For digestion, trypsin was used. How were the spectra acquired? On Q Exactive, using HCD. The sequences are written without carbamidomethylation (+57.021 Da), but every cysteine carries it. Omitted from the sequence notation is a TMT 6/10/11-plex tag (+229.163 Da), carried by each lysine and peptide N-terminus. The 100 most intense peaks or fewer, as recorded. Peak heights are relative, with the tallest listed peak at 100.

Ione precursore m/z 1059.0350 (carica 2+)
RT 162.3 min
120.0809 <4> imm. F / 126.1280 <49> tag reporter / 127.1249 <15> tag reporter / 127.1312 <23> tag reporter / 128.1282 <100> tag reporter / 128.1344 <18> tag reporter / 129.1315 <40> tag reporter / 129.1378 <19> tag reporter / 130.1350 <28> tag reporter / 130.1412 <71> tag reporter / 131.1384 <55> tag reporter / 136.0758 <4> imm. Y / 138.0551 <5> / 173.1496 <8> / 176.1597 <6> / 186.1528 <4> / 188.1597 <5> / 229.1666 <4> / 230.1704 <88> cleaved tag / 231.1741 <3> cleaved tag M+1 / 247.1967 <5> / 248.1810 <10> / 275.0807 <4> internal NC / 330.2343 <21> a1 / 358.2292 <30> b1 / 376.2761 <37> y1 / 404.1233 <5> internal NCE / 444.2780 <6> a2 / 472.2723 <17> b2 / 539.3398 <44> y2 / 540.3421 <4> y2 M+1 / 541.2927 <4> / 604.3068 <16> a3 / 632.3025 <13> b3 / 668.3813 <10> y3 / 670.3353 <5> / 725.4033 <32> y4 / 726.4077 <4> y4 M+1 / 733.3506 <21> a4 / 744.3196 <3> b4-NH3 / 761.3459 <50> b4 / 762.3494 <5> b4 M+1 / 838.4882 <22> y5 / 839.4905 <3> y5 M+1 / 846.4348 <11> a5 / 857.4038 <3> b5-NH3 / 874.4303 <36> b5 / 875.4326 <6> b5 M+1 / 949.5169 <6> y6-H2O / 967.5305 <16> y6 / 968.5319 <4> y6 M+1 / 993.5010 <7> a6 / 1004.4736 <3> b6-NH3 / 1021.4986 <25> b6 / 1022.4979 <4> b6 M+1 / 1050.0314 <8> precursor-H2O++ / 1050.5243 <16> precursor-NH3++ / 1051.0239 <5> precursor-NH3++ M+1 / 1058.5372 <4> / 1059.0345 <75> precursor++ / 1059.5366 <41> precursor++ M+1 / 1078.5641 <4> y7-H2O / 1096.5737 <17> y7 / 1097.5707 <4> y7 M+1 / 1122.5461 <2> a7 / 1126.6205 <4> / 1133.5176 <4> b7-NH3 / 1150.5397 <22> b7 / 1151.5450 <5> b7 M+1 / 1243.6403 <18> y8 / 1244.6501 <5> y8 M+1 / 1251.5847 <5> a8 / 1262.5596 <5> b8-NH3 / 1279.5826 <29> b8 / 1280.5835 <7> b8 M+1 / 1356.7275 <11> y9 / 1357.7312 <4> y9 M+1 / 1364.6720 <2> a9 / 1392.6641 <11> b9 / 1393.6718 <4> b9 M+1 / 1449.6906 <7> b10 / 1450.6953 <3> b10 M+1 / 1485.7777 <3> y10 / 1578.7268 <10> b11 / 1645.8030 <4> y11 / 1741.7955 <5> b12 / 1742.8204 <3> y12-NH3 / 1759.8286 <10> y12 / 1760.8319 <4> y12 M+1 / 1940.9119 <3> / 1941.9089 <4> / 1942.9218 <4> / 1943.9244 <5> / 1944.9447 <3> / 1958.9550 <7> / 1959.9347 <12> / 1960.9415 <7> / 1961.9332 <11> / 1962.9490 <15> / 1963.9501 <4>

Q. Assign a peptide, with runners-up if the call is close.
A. QNCELFEQ(+0.98)LGEYK
Match confidence: 99%
Other candidates: none found

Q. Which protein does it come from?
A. Albumin (ALB, P02768), residues 414 to 426.

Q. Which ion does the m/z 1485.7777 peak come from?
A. The ion y10 accounts for m/z 1485.7777: the last 10 residues (ELFEQLGEYK), charge 1+.

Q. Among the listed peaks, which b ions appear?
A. b1, b2, b3, b4, b5, b6, b7, b8, b9, b10, b11 and b12.

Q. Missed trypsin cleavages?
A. No site was missed.